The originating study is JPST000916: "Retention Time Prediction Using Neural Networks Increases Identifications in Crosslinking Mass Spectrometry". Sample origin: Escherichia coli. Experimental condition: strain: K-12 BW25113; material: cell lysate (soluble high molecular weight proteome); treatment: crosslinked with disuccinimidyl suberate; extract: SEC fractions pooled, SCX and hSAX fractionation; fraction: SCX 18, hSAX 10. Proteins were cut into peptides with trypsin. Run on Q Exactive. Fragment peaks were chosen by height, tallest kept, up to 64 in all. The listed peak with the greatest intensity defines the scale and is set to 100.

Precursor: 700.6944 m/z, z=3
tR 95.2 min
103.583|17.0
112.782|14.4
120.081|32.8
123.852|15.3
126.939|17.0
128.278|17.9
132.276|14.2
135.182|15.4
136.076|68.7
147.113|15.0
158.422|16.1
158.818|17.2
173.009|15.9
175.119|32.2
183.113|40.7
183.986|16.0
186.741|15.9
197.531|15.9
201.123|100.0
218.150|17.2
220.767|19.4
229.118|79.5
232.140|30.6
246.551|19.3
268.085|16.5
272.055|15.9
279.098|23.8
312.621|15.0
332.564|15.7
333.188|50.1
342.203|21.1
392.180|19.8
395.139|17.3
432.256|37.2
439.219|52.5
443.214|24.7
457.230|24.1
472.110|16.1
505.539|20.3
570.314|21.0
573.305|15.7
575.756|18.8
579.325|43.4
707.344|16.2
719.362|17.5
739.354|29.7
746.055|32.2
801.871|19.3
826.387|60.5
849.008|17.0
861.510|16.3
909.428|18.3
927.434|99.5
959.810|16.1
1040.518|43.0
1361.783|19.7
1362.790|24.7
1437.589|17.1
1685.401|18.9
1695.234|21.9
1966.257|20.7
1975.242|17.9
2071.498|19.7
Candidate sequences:
1) EVIDLVDYLLTSC(+57.02)FVTGR | 99%
Modifications: carbamidomethylation on C13; Chemical formula: C94H150N22O30S; Matched intensity: 56%; Bonds covered: 13 of 17; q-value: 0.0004; From protein: Dihydromonapterin reductase (folM, P0AFS4); Neutral mass: 2099.061 Da; Order taken from the database: E1-V2, V6-L9
Fragment matches: {"F immonium": 120.081, "Y immonium": 136.076, "y1": 175.119, "a2": 201.123, "b2": 229.118, "y2": 232.140, "DY internal": 279.098, "y3": 333.188, "b3": 342.203, "DYL internal": 392.180, "SC(+57.02)F internal": 395.139, "y4": 432.256, "b4-H2O": 439.219, "DLVD internal": 443.214, "b4": 457.230, "b5": 570.314, "y5": 579.325, "y12-H2O²⁺": 707.344, "y6": 739.354, "y7": 826.387, "y8-H2O": 909.428, "y8": 927.434, "y9": 1040.518}